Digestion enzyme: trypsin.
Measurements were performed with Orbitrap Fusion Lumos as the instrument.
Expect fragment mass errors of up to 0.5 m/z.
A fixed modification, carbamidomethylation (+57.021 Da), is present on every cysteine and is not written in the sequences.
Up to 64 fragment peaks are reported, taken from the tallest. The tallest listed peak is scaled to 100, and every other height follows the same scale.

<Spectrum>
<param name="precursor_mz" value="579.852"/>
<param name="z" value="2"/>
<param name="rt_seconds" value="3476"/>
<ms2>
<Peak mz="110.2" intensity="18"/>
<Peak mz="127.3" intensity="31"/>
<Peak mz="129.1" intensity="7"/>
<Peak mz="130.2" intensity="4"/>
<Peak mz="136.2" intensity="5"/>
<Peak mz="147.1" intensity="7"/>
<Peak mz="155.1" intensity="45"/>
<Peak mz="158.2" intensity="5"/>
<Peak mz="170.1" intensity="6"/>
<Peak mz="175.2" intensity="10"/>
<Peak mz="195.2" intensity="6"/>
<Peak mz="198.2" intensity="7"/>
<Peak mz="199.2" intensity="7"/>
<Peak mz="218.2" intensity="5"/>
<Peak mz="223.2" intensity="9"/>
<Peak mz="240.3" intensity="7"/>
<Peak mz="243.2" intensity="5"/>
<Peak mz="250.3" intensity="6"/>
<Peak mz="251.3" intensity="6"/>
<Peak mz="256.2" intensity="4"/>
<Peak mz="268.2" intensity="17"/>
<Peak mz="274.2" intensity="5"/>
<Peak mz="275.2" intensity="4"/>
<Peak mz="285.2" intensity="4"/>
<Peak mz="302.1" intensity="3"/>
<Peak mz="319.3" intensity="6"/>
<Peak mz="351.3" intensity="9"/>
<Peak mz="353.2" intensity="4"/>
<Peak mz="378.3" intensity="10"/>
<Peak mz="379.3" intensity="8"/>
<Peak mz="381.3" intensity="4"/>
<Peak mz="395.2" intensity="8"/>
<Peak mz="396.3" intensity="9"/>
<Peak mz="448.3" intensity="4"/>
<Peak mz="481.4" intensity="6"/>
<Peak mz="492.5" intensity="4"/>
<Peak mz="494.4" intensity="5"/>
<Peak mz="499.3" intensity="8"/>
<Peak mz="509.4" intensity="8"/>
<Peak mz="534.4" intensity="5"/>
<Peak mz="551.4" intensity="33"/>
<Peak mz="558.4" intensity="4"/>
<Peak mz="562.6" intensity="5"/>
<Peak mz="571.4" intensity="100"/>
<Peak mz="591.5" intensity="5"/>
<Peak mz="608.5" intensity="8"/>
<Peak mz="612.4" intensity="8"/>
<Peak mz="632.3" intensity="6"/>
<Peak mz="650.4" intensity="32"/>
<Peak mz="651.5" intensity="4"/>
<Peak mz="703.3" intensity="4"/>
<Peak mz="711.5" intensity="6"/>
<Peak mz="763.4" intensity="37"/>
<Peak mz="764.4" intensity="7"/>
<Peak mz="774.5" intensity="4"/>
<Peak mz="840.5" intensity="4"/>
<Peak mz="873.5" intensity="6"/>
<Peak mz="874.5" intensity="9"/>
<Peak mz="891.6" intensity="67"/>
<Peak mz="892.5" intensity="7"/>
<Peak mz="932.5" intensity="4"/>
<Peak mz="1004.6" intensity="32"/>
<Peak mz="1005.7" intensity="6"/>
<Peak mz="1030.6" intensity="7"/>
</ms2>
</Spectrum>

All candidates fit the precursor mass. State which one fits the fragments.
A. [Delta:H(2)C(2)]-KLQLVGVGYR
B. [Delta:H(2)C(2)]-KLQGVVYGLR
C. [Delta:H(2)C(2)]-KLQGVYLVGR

Option A. Count the b and y ions that match: 14 for A, 10 for B and 9 for C.

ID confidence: 90%
Labelled peaks: 891.6 [y8]; 155.1 [b1]; 763.4 [y7]; 551.4 [y5]; 1004.6 [y9]; 650.4 [y6]; 127.3 [a1]; 268.2 [b2]; 378.3 [b3-H2O]; 175.2 [y1]; 874.5 [y8-NH3]; 396.3 [b3]; 608.5 [b5]; 395.2 [y3]; 509.4 [b4]; 892.5 [y8 isotope]; 240.3 [a2]; 1005.7 [y9 isotope]; 481.4 [a4]; 251.3 [b2-NH3]; 250.3 [b2-H2O]; 873.5 [y8-H2O]; 158.2 [y1-NH3]; 534.4 [y5-NH3]; 494.4 [y4]; 136.2 [imm(Y)]; 492.5 [b4-NH3]; 651.5 [y6 isotope]